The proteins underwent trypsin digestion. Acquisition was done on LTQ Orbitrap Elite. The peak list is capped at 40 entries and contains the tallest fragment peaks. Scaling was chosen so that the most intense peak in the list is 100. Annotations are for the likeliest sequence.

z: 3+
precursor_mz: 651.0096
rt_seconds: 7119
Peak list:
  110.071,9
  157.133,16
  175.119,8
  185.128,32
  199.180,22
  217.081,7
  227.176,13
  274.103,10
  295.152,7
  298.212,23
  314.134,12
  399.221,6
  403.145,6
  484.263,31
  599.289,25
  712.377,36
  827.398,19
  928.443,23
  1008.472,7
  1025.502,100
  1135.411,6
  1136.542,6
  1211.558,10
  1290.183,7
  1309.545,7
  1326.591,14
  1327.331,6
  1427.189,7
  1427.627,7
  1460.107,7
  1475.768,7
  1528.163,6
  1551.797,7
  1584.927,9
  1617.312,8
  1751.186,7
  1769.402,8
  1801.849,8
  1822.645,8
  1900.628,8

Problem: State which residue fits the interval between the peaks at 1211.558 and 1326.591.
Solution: Observed difference: 115.033. Matching residue: aspartate (D). Residue mass: 115.027.

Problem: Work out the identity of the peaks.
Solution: 175.12 is y1+, 484.26 is y4+, 599.29 is y5+, 712.38 is y6+, 827.40 is y7+, 928.44 is y8+, 1025.50 is y9+, 1211.56 is y11+, 1326.59 is y12+, 1427.63 is y13+, 185.13 is b2+, 298.21 is b3+, 295.15 is y2-NH3+, 1008.47 is y9-NH3+, 1136.54 is y10-H2O+, 157.13 is a2+, 199.18 is II-CO internal, 217.08 is TD internal, 227.18 is II internal, 274.10 is TDG internal, 314.13 is PTD internal, 403.15 is TDGE internal, 110.07 is imm(H)

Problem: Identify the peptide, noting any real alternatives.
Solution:
1) IAIIITDGEPTDIDATHR (prob. 0.99)

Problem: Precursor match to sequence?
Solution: The error is +0.6 ppm, given a calculated m/z of 651.0092.

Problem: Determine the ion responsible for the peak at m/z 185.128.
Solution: The ion b2+ accounts for m/z 185.128: the first 2 residues (IA), charge 1+.

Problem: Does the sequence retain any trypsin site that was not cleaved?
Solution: No.

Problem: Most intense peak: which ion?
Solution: What appears at m/z 1025.502 is y9+, namely the last 9 residues (PTDIDATHR), charge 1+.